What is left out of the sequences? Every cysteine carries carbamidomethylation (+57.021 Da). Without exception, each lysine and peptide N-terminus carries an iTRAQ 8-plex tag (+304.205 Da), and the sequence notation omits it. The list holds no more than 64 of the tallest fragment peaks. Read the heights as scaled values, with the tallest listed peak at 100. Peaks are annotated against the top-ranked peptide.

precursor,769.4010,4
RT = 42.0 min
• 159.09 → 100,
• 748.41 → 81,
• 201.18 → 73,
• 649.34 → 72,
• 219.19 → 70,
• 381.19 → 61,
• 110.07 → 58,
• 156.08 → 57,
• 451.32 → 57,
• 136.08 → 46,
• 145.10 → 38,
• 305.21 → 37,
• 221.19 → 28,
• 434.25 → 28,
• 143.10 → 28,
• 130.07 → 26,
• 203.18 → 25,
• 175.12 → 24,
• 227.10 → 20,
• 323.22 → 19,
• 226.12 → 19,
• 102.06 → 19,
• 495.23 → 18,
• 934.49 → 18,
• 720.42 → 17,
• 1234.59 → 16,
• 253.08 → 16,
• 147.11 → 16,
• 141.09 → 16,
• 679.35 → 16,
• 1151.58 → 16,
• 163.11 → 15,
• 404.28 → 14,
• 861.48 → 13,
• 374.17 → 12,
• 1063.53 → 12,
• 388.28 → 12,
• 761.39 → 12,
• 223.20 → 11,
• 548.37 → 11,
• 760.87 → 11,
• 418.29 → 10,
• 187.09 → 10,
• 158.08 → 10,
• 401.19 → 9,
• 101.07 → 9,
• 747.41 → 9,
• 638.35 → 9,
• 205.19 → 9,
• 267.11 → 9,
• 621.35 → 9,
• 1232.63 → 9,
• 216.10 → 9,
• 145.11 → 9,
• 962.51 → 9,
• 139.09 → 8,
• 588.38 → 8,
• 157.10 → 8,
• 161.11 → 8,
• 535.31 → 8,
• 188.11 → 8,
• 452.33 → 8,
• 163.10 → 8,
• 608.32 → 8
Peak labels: y1 156.08; y3 381.19; y4 495.23; y5 608.32; y6 679.35; y10 1151.58; b1 434.25; b2 535.31; b3 649.34; b4 748.41; b5 934.49; b6 1063.53; b11++ 962.51; y2-NH3 267.11; y7-NH3 761.39; a3 621.35; a4 720.42; int. TN 216.10; int. PQ 226.12; int. PE 227.10; int. PEF 374.17; immonium Q 101.07; immonium E 102.06; immonium H 110.07; immonium W 159.09
Call: ETNVWEGEQNKPEFVALNPQH
Chance of being right: 99%
PTMs: only the fixed ones
Theoretical neutral mass: 3073.5719 Da
Bond coverage: 12 of 20
Protein match: GST (Mitochondrion) (C7M84_014565, A0A3R7SMK5)
Location: 84-104
Stretches of unproven order: G7-K11, P12-V15, P19-Q20

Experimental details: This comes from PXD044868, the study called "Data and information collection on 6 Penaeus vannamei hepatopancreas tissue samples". Origin (species): Penaeus vannamei. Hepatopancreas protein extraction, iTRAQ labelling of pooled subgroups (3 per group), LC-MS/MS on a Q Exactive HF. Sample conditions: material: hepatopancreas; treatment: white spot syndrome virus infection; time: 12 h post infection. The protease here was trypsin. Instrument = Q Exactive HF.